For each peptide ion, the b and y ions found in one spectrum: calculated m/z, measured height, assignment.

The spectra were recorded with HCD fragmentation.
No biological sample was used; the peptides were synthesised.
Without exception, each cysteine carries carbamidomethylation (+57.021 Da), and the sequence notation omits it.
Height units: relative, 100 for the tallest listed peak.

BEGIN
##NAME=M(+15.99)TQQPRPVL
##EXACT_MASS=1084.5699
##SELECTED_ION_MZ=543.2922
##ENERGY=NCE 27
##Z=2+
       mz    RA (%)       ion
=============================
 132.1019         5      y(1)
 249.0903        20      b(2)
 328.2231        10      y(3)
 377.1489        14      b(3)
 379.6843         3  b(6)(2+)
 419.2507         3  y(7)(2+)
 477.7449        11  b(8)(2+)
 484.3242         5      y(4)
 505.2075        21      b(4)
 581.3770       100      y(5)
 709.4355        35      y(6)
 758.3614        11      b(6)
 837.4941        36      y(7)
 938.5418         9      y(8)
END

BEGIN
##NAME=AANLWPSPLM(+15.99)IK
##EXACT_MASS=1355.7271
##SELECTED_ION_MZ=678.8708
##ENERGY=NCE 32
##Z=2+
       mz    RA (%)       ion
=============================
 143.0815         6      b(2)
 147.1128         2      y(1)
 257.1244        67      b(3)
 260.1969         2      y(2)
 370.2085        31      b(4)
 401.2306         2  y(7)(2+)
 407.2323         6      y(3)
 556.2878        20      b(5)
 617.3691        24      y(5)
 704.4011         6      y(6)
 801.4539       100      y(7)
 987.5332        18      y(8)
1100.6173         2      y(9)
END

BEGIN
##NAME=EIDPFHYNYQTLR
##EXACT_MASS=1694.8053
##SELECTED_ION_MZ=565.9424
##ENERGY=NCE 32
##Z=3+
       mz    RA (%)       ion
=============================
 175.1190        23      y(1)
 195.1290         1  y(3)(2+)
 243.1339         9      b(2)
 259.1583         2  y(4)(2+)
 288.2030        14      y(2)
 340.6899         3  y(5)(2+)
 389.2507        70      y(3)
 517.3093        50      y(4)
 547.7725        84  y(8)(2+)
 621.3067        26  y(9)(2+)
 669.8331       100 y(10)(2+)
 680.3726        27      y(5)
 727.3466        52 y(11)(2+)
 783.8886         3 y(12)(2+)
 794.4155        31      y(6)
 957.4789        52      y(7)
1094.5377        20      y(8)
1241.6062         5      y(9)
END

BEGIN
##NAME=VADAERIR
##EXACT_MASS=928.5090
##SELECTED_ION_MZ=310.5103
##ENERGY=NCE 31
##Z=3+
       mz    RA (%)       ion
=============================
 171.1128         3      b(2)
 175.1190        29      y(1)
 222.6557        14  y(3)(2+)
 287.1770         3  y(4)(2+)
 288.2030         9      y(2)
 322.6956       100  y(5)(2+)
 380.2090        32  y(6)(2+)
 415.7276        84  y(7)(2+)
 444.3041         1      y(3)
 644.3839         2      y(5)
 759.4108         1      y(6)
END

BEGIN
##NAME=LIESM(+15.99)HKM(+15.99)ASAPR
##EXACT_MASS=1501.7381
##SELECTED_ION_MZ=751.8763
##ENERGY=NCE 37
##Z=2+
       mz    RA (%)       ion
=============================
 175.1190        26      y(1)
 227.1754       100      b(2)
 272.1717        70      y(2)
 343.2088        23      y(3)
 356.2180        35      b(3)
 430.2408        38      y(4)
 457.2373        64  y(8)(2+)
 501.2780        80      y(5)
 648.3134        53      y(6)
 776.4083        51      y(7)
 913.4672        36      y(8)
END